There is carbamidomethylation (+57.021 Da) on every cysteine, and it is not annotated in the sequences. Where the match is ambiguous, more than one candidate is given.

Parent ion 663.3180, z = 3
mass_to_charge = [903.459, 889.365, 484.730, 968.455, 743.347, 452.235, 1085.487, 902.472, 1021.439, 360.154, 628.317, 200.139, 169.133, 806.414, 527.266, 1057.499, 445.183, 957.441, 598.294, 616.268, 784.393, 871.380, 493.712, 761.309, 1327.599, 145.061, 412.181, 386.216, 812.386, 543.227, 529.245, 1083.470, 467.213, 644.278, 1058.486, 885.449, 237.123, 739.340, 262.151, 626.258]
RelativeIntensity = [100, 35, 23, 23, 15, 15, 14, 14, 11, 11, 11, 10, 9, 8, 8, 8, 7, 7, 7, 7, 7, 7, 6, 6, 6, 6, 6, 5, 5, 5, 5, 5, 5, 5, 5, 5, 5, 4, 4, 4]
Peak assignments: 806.41 y7 | 903.46 y8 +P | 452.24 y8(2+) | 145.06 b2 +SG | 761.31 b7 | 889.37 b8 +Q | 445.18 b8(2+) | 493.71 b9(2+) +P | 1085.49 b10 +V | 885.45 y8-18 | 412.18 internal-PGQQ[+0.9840] | 543.23 internal-PGQQ[+0.9840]M
Putative peptide: SGQ[+0.9840]SEDRQPVPGQQ[+0.9840]MTLK
P(correct): 30%
Other contenders: SGQ[+0.9840]SEDRQPVPGQ[+0.9840]QMTLK - 30%; SGQSEDRQ[+0.9840]PVPGQQ[+0.9840]MTLK - 15%; SGQSEDRQ[+0.9840]PVPGQ[+0.9840]QMTLK - 10%; other - 15%
The fragments leave the site open.
Protein match: Complement C3 (C3, P01024)
Organism: Homo sapiens

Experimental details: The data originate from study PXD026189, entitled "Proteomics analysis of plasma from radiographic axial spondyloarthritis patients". The sample was sourced from Homo sapiens. Recorded for this sample: material: depleted plasma; treatment: adalimumab; clinical group: axial spondyloarthritis, non-responder. Proteolytic enzyme: trypsin. Note that the instrument was Q Exactive HF.